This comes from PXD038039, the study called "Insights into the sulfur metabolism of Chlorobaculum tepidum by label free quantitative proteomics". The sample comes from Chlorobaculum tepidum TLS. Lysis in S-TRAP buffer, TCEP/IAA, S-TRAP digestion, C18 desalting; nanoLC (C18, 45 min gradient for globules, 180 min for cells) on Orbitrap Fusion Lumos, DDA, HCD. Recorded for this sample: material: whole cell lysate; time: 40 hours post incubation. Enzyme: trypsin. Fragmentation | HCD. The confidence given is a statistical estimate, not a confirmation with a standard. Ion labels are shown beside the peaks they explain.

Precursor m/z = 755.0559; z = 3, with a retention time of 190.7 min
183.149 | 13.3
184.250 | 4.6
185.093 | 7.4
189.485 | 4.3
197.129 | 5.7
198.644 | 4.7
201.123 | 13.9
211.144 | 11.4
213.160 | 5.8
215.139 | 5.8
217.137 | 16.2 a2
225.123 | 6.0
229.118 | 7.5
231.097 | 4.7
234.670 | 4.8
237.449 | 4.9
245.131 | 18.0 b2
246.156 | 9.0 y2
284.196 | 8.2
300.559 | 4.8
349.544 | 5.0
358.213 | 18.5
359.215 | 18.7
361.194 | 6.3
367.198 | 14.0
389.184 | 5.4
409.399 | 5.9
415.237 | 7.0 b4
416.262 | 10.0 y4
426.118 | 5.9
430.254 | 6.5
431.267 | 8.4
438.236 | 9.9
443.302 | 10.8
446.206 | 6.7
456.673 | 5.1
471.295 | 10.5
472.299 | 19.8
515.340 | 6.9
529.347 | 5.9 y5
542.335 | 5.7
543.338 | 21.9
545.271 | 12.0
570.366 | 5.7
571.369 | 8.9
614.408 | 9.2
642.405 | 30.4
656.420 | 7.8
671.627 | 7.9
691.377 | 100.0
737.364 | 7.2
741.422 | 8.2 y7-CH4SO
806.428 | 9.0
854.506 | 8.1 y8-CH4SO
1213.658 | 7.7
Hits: {"IMVALDTEITEELEM(+15.99)LGLAR": "90%"}
Theoretical neutral mass: 2262.1487 Da
Intensity explained: 14%
Bonds covered: 5 of 19
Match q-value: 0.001
Protein's organism: Chlorobaculum tepidum